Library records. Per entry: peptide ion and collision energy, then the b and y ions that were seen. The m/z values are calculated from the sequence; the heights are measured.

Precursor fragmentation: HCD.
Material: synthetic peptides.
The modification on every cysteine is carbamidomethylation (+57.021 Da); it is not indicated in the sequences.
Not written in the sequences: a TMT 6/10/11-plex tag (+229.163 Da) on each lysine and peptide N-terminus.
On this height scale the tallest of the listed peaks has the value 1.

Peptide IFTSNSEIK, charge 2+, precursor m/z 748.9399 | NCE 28
mz[343.254]=1.00 "b_1"; mz[376.276]=0.59 "y_1"; mz[489.360]=0.41 "y_2"; mz[490.323]=0.38 "b_2"; mz[577.816]=0.03 "y_8^2+"; mz[591.370]=0.25 "b_3"; mz[618.402]=0.09 "y_3"; mz[678.402]=0.12 "b_4"; mz[705.434]=0.19 "y_4"; mz[792.445]=0.12 "b_5"
mz[819.477]=0.16 "y_5"; mz[879.477]=0.09 "b_6"; mz[906.509]=0.31 "y_6"; mz[1007.557]=0.34 "y_7"; mz[1008.520]=0.41 "b_7"; mz[1121.604]=0.25 "b_8"; mz[1154.625]=0.81 "y_8"

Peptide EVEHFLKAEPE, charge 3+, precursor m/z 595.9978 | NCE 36
mz[148.060]=0.11 "y_1"; mz[245.113]=0.75 "y_2"; mz[359.213]=0.08 "b_1"; mz[362.695]=1.00 "b_4^2+"; mz[436.229]=0.33 "b_5^2+"; mz[458.281]=0.11 "b_2"; mz[492.771]=0.09 "b_6^2+"; mz[531.805]=0.09 "y_7^2+"; mz[587.324]=0.75 "b_3"; mz[671.400]=0.37 "b_7^2+"
mz[706.919]=0.18 "b_8^2+"; mz[724.383]=0.30 "b_4"; mz[771.440]=0.49 "b_9^2+"; mz[802.451]=0.10 "y_5"; mz[915.535]=0.09 "y_6"; mz[1062.603]=0.06 "y_7"

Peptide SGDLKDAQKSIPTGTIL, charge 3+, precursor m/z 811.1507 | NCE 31
mz[132.102]=0.02 "y_1"; mz[245.186]=0.17 "y_2"; mz[317.202]=0.05 "b_1"; mz[480.300]=0.10 "b_5^2+"; mz[489.251]=0.38 "b_3"; mz[537.813]=0.88 "b_6^2+"; mz[573.332]=0.38 "b_7^2+"; mz[601.356]=0.76 "y_6"; mz[637.361]=0.10 "b_8^2+"; mz[714.440]=0.07 "y_7"
mz[801.472]=0.05 "y_8"; mz[815.990]=0.19 "b_9^2+"; mz[859.506]=0.45 "b_10^2+"; mz[915.559]=0.12 "y_13^2+"; mz[916.048]=1.00 "b_11^2+"; mz[972.101]=0.24 "y_14^2+"; mz[1015.098]=0.07 "b_13^2+"; mz[1043.609]=0.10 "b_14^2+"; mz[1058.125]=0.05 "y_16^2+"; mz[1074.620]=0.05 "b_6"
mz[1094.133]=0.24 "b_15^2+"; mz[1357.825]=0.12 "y_11"

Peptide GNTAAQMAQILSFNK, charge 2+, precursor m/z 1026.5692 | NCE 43
mz[287.192]=0.25 "b_1"; mz[376.276]=0.39 "y_1"; mz[401.235]=0.39 "b_2"; mz[490.319]=0.29 "y_2"; mz[502.282]=0.60 "b_3"; mz[573.319]=0.93 "b_4"; mz[637.387]=0.21 "y_3"; mz[644.357]=0.72 "b_5"; mz[724.419]=0.33 "y_4"; mz[772.415]=1.00 "b_6"
mz[837.503]=0.24 "y_5"; mz[903.456]=0.42 "b_7"; mz[950.587]=0.10 "y_6"; mz[974.493]=0.31 "b_8"; mz[1102.551]=0.34 "b_9"; mz[1215.635]=0.08 "b_10"

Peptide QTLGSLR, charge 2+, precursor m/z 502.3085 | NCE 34
mz[175.119]=1.00 "y_1"; mz[288.203]=0.05 "y_2"; mz[358.229]=0.32 "b_1"; mz[375.235]=0.02 "y_3"; mz[432.257]=0.08 "y_4"; mz[459.276]=0.23 "b_2"; mz[545.341]=0.10 "y_5"; mz[572.361]=0.21 "b_3"; mz[629.382]=0.32 "b_4"; mz[646.388]=0.33 "y_6"
mz[716.414]=0.70 "b_5"; mz[829.498]=0.26 "b_6"